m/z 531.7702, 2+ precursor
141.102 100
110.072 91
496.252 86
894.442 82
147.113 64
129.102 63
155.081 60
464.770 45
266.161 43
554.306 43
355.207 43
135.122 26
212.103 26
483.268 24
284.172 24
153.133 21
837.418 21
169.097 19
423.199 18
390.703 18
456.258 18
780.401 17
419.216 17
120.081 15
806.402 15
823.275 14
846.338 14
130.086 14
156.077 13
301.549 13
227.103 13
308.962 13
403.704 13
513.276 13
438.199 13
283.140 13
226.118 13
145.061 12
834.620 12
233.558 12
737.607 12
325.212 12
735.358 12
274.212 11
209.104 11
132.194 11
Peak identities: y1+ +K 147.113, y2+ +H 284.172, y3+ +A 355.207, y5+ +GA 483.268, y6+ +A 554.306, y8+ +PE 780.401, y8++ 390.703, y9+ +G 837.418, y9++ 419.216, y10+ +G 894.442, y11++ +P 496.252, b2+ +AP 169.097, b3+ +G 226.118, b4+ +G 283.140, y1-H2O+ 129.102, y1-NH3+ 130.086, y2-H2O+ 266.161, a2+ 141.102, int PG 155.081, int AH 209.104, int PGG 212.103, int PE 227.103, int PGGPE 438.199, immonium H 110.072
Ranking:
- APGGPEAGAAHK - very strong
PTMs: none
Molecular formula: C45H71N15O15
Calculated monoisotopic mass: 1061.5254 Da
Share of listed intensity explained: 73%
Bond coverage: 9 of 11
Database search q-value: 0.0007
Observed mass: 1061.526 Da

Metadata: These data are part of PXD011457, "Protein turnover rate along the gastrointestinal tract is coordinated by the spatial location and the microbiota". Organism(s): Mus musculus. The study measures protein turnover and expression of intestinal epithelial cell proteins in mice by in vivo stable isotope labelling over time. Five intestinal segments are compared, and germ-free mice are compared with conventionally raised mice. Experimental condition: treatment: germ-free. The protein sample was treated with trypsin for digestion. Which fragmentation method? HCD.